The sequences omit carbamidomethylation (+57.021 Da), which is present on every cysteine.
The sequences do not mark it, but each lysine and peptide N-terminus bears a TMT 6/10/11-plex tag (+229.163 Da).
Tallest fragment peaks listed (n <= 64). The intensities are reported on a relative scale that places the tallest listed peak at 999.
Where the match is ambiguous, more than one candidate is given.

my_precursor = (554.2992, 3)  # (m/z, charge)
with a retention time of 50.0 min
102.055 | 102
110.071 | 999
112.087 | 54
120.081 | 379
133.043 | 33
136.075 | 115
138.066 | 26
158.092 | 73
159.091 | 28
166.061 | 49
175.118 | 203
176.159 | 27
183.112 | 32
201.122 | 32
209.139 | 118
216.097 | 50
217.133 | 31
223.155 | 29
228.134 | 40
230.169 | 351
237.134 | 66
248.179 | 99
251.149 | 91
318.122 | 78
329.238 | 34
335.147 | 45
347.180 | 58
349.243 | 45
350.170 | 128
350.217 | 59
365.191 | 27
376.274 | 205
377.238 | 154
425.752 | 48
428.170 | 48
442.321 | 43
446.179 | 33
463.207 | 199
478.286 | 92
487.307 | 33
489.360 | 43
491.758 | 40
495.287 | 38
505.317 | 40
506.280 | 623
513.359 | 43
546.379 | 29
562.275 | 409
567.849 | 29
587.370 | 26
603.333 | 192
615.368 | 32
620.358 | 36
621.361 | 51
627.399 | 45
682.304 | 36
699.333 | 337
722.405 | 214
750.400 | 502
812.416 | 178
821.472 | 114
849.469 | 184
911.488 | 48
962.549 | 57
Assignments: [(175.118, "y1"), (335.147, "y2"), (463.207, "y3"), (562.275, "y4"), (699.333, "y5"), (350.170, "y5²⁺"), (812.416, "y6"), (911.488, "y7"), (377.238, "b1"), (506.280, "b2"), (603.333, "b3"), (750.400, "b4"), (849.469, "b5"), (962.549, "b6"), (158.092, "y1-NH3"), (318.122, "y2-NH3"), (446.179, "y3-NH3"), (682.304, "y5-NH3"), (349.243, "a1"), (478.286, "a2"), (722.405, "a4"), (821.472, "a5"), (209.139, "internal-HV-CO"), (223.155, "internal-LH-CO"), (228.134, "internal-VQ"), (237.134, "internal-HV"), (251.149, "internal-LH"), (350.217, "internal-VLH"), (365.191, "internal-HVQ"), (102.055, "immonium E"), (110.071, "immonium H"), (112.087, "immonium R-NH3"), (120.081, "immonium F"), (133.043, "immonium C(cam)"), (230.169, "cleaved tag")]
Leading candidate: FEPFVLHVQCR
Probability correct: 99%
Molecular formula: C74[13C]4H118N19[15N]O18S; Theoretical neutral mass: 1659.8758 Da; Precursor error: -0.0 ppm; Intensity explained: 82%; Bond coverage: 10 of 10; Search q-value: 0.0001; Order taken from the database: none

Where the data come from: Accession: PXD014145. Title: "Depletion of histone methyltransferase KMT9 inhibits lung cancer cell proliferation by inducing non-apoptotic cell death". Species: Homo sapiens. The sample: strain: A549; material: cells; time: 3 days after transfection; medium: DMEM with 10% fetal calf serum; mixed conditions: siControl and siKMT9alpha knock-down, 4 replicates each. Protease used: trypsin. For these measurements the instrument was Q Exactive and fragmentation was done by HCD.